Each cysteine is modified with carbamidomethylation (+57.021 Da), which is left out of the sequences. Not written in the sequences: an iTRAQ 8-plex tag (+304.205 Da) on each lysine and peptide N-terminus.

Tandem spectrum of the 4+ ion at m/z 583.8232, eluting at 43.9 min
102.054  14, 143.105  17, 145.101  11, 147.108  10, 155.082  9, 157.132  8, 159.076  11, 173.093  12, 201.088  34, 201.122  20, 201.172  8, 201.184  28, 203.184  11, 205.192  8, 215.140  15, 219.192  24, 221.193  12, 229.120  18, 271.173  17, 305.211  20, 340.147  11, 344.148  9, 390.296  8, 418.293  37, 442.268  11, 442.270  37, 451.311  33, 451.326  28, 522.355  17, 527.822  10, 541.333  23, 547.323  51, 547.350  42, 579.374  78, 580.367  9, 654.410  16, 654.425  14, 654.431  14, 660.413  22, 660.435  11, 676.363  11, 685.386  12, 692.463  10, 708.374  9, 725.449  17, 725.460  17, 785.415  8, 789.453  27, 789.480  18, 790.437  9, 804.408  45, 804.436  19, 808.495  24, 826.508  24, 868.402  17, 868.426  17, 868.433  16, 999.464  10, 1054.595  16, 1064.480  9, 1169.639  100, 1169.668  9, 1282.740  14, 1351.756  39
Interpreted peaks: 451.31: y1, 522.36: y2, 579.37: y3, 692.46: y4, 804.44: y13^2+, 442.27: b1, 541.33: b2, 271.17: b2^2+, 654.43: b3, 725.46: b4, 826.51: b5, 527.82: b7^2+, 1169.64: b8, 1282.74: b9, 685.39: b10^2+, 785.42: b12^2+, 808.50: b5-H2O, 1351.76: b10-H2O, 102.05: E immonium, 305.21: whole tag
Call: HVLATLDDLSAEALGAK
Confidence in the match: 99%
Competing matches: -
Mods: only the fixed ones | Monoisotopic mass: 2331.3259 Da | Error: -26.7 ppm | Cleavages seen: 14 of 16 | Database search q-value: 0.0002

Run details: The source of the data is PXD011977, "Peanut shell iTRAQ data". The sample comes from Arachis hypogaea. The sample: run type: fraction series; material: shell; extract: high-pH reversed-phase peptide fraction; itraq channels: mixed treatment conditions. The sample was digested using trypsin. The mass spectrometer used for acquisition was TripleTOF 5600.